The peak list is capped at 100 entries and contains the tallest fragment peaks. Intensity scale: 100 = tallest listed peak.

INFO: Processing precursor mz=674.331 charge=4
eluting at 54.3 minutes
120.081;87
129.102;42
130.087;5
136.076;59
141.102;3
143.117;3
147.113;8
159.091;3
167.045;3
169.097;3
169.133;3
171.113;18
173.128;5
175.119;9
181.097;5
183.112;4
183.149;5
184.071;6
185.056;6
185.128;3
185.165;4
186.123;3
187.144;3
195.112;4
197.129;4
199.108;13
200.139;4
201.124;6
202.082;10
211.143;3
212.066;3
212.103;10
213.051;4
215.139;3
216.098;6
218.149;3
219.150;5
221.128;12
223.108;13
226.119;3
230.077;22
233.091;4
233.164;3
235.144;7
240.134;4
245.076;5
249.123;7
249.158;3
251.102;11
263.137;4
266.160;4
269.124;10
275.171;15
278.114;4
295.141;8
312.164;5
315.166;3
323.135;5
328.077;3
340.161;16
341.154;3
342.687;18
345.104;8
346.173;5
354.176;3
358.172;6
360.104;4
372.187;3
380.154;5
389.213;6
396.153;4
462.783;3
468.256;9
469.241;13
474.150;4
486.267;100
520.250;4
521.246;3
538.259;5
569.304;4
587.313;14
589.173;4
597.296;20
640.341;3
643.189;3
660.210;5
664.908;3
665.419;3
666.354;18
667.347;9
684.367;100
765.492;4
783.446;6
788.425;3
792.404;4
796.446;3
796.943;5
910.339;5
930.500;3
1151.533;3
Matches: {"NDDEDAIHKLYSYVTFVPTPNGAK": 0.99}
Formula: C121H180N30O40
Monoisotopic mass: 2693.2973 Da
Matched intensity: 77%
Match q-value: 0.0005
Observed mass: 2693.295 Da
Order taken from the database: N1-D2, I7-L10, Y11-T15, F16-V17
Fragment ions: y5 (486.267); y7 (684.367); immonium F (120.081); immonium Y (136.076); y1-H2O (129.102); b2 (230.077); internal PT-CO (171.113); y7 2+ (342.687); y7-H2O (666.354); internal PNGA (340.161); y3 (275.171); y6 (587.313); internal YS-CO (223.108); y5-NH3 (469.241); internal PT (199.108); internal TF-CO (221.128); internal YS (251.102); internal PNG (269.124); internal PN (212.103); a2 (202.082); b3 (345.104); y1 (147.113); internal TF (249.123); internal YV-CO (235.144); y4 (389.213); y2-NH3 (201.124); internal PTPNGA (538.259); internal PT-H2O (181.097); y1-NH3 (130.087); b6 (660.210); internal DE (245.076); internal DDE (360.104); y6-H2O (569.304); b2-NH3 (213.051); b4 (474.150); internal HK (266.160); y2-H2O (200.139); y4 2+ (195.112); internal YS-H2O (233.091); internal VP (197.129); b5 (589.173); internal YV (263.137); y4-NH3 (372.187); y9 (930.500); internal AI (185.128); b6-NH3 (643.189); internal VP-CO (169.133); y2 (218.149); b2-H2O (212.066); b10 (1151.533); b3-NH3 (328.077)

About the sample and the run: The digest was prepared with trypsin. The fragmentation method was HCD, and the measurements were made on Q Exactive.